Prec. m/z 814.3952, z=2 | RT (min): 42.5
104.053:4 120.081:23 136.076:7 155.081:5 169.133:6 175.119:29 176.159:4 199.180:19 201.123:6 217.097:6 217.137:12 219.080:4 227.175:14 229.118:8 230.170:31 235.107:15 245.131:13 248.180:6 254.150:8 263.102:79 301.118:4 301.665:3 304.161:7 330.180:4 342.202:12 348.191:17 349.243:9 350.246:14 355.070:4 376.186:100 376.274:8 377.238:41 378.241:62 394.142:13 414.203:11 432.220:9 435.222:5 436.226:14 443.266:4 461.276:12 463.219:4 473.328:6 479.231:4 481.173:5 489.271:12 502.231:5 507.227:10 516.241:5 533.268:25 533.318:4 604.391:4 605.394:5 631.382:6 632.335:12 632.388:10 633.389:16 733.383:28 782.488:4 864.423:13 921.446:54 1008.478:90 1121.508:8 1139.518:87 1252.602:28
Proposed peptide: FDIIMSGMTVTQER
Conf.: 99%
Calculated monoisotopic mass: 1626.7746 Da
Mass error: +0.8 ppm
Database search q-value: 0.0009
Protein match: Amino acid ABC transporter substrate-binding protein (DQK91_19230, A0A6P1ZBH2)
Position in protein: 98-111
Organism: Oceanidesulfovibrio marinus
Residues whose order the peaks leave open: F1-D2
Labelled peaks: 376.186: b3+, 1008.478: y9+, 1139.518: y10+, 263.102: b2+, 921.446: y8+, 175.119: y1+, 733.383: y6+, 1252.602: y11+, 533.268: y4+, 120.081: Imm-F, 199.180: int(II-CO), 348.191: a3+, 235.107: a2+, 227.175: int(II), 245.131: int(IM), 864.423: y7+, 217.137: int(IM-CO), 632.335: y5+, 342.202: int(DII), 489.271: b4+, 461.276: a4+, 432.220: y3+, 229.118: int(DI), 1121.508: y10-H2O+, 304.161: y2+, 201.123: int(TV), 516.241: y4-NH3+, 219.080: int(MS), 104.053: Imm-M

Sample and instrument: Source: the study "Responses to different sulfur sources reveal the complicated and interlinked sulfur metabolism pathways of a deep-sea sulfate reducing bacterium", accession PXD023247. Taxonomy: Oceanidesulfovibrio marinus. Proteins were digested with trypsin. The peptide ions were fragmented by HCD; the mass spectrometer was Q Exactive Plus.